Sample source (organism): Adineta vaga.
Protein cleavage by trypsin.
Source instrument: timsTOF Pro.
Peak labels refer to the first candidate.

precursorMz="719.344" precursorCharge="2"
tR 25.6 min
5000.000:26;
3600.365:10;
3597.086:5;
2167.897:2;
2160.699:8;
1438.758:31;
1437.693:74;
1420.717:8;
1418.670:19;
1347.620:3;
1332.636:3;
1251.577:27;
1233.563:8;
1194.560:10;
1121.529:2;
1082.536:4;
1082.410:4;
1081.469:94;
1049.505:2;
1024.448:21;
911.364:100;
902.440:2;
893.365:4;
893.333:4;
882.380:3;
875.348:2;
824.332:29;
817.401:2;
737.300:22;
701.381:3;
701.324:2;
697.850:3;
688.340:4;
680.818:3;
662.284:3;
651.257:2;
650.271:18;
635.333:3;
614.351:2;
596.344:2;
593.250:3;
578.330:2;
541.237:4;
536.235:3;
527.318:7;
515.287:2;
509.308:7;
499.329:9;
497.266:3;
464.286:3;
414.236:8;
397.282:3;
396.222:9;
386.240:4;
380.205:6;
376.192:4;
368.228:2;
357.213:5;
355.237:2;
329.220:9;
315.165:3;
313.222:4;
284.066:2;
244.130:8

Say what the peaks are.
376.192 y(3), 593.250 y(5), 650.271 y(6), 737.300 y(7), 824.332 y(8), 911.364 y(9), 1024.448 y(10), 1081.469 y(11), 541.237 y(11)(2+), 1194.560 y(12), 1251.577 y(13), 244.130 b(3), 357.213 b(4), 414.236 b(5), 527.318 b(6), 614.351 b(7), 701.381 b(8), 1233.563 y(13)-18, 1332.636 y(14)-18, 396.222 b(5)-18, 509.308 b(6)-18, 596.344 b(7)-18, 329.220 a(4), 386.240 a(5)

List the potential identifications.
SVGIGISSSGGC[Carbamidomethyl]SNR (confident)

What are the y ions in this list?
y3, y5, y6, y7, y8, y9, y10, y11, y12 and y13.

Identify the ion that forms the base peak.
m/z 911.364 is labelled y(9), which refers to the last 9 residues (SSSGGCSNR), charge 1+.

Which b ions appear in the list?
b3, b4, b5, b6, b7 and b8.